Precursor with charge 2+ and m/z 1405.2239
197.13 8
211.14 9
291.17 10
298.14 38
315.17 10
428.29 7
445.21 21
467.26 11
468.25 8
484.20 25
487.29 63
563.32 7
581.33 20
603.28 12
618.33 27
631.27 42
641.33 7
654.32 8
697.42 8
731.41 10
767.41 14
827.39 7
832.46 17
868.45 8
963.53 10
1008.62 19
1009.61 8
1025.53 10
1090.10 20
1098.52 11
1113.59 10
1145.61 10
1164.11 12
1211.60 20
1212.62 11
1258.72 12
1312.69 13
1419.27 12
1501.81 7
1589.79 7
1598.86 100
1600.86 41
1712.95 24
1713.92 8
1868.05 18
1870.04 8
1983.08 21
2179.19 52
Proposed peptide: GEPAEFPVN[+0.9840]GVIPGWIEALTLMPVGSK - near certain
Molecular formula: C130H201N29O38S
Calculated mass: 2808.4408 Da
Order not shown by the fragments: G1-E5, P7-V8, G10-V11, G14-W15, E17-L19, P23-V24, G25-K27
Fragment annotation: y3 (291.17), y5 (487.29), y6 (618.33), y7 (731.41), y8 (832.46), y11 (1145.61), y12 (1258.72), y14 (1501.81), y15 (1598.86), y18 (1868.05), y19 (1983.08), y21 (2179.19), y21^2 (1090.10), b5 (484.20), b6 (631.27), b8 (827.39), b11 (1098.52), b12 (1211.60), a6 (603.28), PV internal (197.13), IP internal (211.14), EPA internal (298.14), PAEF internal (445.21), PVN[+0.9840]GV internal (468.25), PVN[+0.9840]GVI internal (581.33), PAEFPV internal (641.33), PGWIEA internal (654.32)

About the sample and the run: Protease: trypsin. Instrument used: Q Exactive.